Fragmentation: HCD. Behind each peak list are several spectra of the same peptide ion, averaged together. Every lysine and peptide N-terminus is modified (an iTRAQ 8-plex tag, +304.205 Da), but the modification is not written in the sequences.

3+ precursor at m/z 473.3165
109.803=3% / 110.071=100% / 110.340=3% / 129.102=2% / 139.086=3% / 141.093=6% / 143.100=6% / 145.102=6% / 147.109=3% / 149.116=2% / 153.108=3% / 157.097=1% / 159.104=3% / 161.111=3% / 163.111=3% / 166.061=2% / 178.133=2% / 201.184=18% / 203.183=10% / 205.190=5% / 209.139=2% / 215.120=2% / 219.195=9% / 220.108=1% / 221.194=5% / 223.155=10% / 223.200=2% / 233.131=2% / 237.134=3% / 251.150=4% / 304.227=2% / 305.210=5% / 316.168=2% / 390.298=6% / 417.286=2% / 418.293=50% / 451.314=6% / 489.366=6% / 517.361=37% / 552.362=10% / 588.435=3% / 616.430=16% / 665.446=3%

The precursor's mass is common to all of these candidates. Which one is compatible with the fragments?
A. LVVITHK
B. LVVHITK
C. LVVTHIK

Option B. Matched ions (b and y): 4 for A, 6 for B and 4 for C.

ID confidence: very strong
Interpreted peaks: imm(H) (110.07), internal VH-CO (209.14), internal HI-CO (223.16), internal VH (237.13), internal HI (251.15), intact tag (305.21), a1 (390.30), b1 (418.29), y1 (451.31), a2 (489.37), b2 (517.36), y2 (552.36), a3 (588.44), b3 (616.43), y3 (665.45)